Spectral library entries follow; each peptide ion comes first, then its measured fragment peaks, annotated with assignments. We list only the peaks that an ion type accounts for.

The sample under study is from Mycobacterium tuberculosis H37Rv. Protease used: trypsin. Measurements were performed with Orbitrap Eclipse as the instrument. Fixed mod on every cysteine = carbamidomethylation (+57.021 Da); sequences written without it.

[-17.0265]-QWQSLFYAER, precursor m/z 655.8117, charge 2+
120.0808  529 (imm(F))
136.0756  209 (imm(Y))
159.0921  171 (imm(W))
175.1190  379 (y(1))
375.2015  194 (y(3))
426.1795  220 (b(3))
495.2004  525 (b(4)-H2O)
513.2148  195 (b(4))
538.2633  491 (y(4))
685.3314  1000 (y(5))
798.4160  311 (y(6))
885.4490  634 (y(7))
Assignment confidence: 0.99

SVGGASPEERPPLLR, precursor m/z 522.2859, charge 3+
159.0765  16 (internal AS)
159.1128  363 (a(2))
175.1192  63 (y(1))
187.1080  52 (b(2))
376.2527  19 (y(6)^2)
440.7715  31 (y(7)^2)
545.3080  28 (y(9)-NH3^2)
553.8214  43 (y(9)^2)
595.3908  42 (y(5))
597.3373  35 (y(10)^2)
632.8541  23 (y(11)^2)
661.3650  80 (y(12)^2)
680.8724  21 (y(13)-H2O^2)
681.3673  27 (y(13)-NH3^2)
689.8757  1000 (y(13)^2)
1089.5977  22 (y(9)-NH3)
1176.6382  16 (y(10)-NH3)
Assignment confidence: 0.99